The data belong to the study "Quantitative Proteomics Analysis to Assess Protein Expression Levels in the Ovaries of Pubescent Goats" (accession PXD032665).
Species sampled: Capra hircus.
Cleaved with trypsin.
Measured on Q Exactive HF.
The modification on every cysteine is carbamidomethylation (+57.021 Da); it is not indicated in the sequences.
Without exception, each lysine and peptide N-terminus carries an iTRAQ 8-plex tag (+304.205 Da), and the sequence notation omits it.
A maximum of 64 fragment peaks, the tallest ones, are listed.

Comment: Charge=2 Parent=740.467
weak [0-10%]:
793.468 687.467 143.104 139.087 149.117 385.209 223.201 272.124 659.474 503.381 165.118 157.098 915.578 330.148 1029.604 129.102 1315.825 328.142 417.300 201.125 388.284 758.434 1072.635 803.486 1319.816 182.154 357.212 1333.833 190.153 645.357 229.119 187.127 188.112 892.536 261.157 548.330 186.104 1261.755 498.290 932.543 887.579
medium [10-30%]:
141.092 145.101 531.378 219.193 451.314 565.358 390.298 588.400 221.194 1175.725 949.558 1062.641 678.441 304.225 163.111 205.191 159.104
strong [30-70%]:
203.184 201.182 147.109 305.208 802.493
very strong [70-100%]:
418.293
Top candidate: IIGVDINK
How sure: 99%
Formula: C53[13C]14H118N16[15N]2O18
Monoisotopic mass: 1478.9282 Da
Explained intensity: 49%
Backbone bonds with an ion: 7 of 7
Measured neutral mass: 1478.919 Da
Residues whose order the peaks leave open: none
Fragment matches: y1 451.31 | y2 565.36 | y3 678.44 | y4 793.47 | y5 892.54 | y6 949.56 | y7 1062.64 | b1 418.29 | b2 531.38 | b3 588.40 | b4 687.47 | b5 802.49 | b6 915.58 | y2-17 548.33 | a1 390.30 | a2 503.38 | a4 659.47 | a6 887.58 | int. GV-28 129.10 | int. GV 157.10 | int. DI 229.12 | int. GVD 272.12 | intact tag 305.21